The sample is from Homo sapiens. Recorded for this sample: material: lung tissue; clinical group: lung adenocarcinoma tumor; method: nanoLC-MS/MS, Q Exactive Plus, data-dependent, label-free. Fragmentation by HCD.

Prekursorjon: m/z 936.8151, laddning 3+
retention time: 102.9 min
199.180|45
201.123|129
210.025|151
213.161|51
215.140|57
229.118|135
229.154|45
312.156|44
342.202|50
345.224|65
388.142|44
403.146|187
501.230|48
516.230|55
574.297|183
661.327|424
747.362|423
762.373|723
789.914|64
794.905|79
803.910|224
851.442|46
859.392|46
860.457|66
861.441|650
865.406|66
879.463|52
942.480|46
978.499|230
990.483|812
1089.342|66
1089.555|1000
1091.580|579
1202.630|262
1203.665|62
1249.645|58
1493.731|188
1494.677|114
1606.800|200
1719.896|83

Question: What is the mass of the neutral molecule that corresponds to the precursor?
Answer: First m/z − 1.00728, then × 3: 2807.423 Da.

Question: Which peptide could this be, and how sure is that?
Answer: SGDQLVQHILGTEDLIVEVTSNDAVR, almost certain

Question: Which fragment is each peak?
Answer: y10 = 1089.555, y9 = 990.483, y7 = 762.373, y8 = 861.441, b10 = 1091.580, y6 = 661.327, b14^2+ = 747.362, y11 = 1202.630, b9 = 978.499, b15^2+ = 803.910, b15 = 1606.800, b14 = 1493.731, internal GTED = 403.146, y5 = 574.297, internal DL = 229.118, internal VT = 201.123, b16 = 1719.896, b15-H2O^2+ = 794.905, b8 = 865.406, b16^2+ = 860.457, y3 = 345.224, b12 = 1249.645, internal LV = 213.161, internal DLI = 342.202, b5 = 501.230, b16-H2O^2+ = 851.442, b4 = 388.142